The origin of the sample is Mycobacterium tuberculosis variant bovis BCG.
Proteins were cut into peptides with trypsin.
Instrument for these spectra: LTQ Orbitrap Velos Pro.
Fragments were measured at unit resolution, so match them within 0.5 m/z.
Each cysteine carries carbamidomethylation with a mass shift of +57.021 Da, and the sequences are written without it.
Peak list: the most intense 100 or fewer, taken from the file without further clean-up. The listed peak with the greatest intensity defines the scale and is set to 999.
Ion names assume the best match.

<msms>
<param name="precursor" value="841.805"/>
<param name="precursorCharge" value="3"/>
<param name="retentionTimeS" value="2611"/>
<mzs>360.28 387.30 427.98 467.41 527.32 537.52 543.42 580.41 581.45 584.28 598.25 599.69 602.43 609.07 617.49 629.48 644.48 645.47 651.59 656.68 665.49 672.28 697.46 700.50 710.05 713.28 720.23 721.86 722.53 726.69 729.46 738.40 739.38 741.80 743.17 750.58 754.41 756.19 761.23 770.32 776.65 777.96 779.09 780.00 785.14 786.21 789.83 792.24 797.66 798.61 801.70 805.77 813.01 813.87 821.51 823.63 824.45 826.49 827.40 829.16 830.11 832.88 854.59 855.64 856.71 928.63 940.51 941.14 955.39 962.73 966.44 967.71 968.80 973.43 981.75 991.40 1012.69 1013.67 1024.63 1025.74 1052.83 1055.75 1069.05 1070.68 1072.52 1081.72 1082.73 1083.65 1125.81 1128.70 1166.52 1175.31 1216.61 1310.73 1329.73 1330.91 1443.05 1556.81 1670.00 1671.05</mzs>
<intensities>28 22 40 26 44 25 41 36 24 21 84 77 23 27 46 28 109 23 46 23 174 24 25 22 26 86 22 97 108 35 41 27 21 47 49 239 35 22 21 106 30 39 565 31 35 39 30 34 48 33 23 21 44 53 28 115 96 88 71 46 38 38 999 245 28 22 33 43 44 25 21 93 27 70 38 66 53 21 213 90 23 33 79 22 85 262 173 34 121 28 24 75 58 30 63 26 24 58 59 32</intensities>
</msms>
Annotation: 387.30 y3; 543.42 y5; 644.48 y6; 854.59 y8; 967.71 y9; 1024.63 y10; 1081.72 y11; 598.25 y12(2+); 726.69 y15(2+); 360.28 b3; 602.43 b6; 973.43 b10; 1072.52 b11; 1216.61 b13; 1329.73 b14; 665.49 b14(2+); 721.86 b15(2+); 750.58 b16(2+); 1556.81 b17; 779.09 b17(2+); 1670.00 b18; 940.51 b20(2+); 1125.81 b24(2+); 584.28 b6-18; 672.28 b7-17; 826.49 b18-18(2+); 855.64 y8+i; 968.80 y9+i; 1025.74 y10+i; 1330.91 b14+i; 1671.05 b18+i
Peptide: EMVGQGSANVVSGLLGGLPITGVIVR
Est. probability: 99%
Theoretical neutral mass: 2522.3890 Da
Intensity explained: 58%
Order not shown by the fragments: E1-V3, G4-G6, S7-V10, S12-G13, P19-I20, G22-V23, V25-R26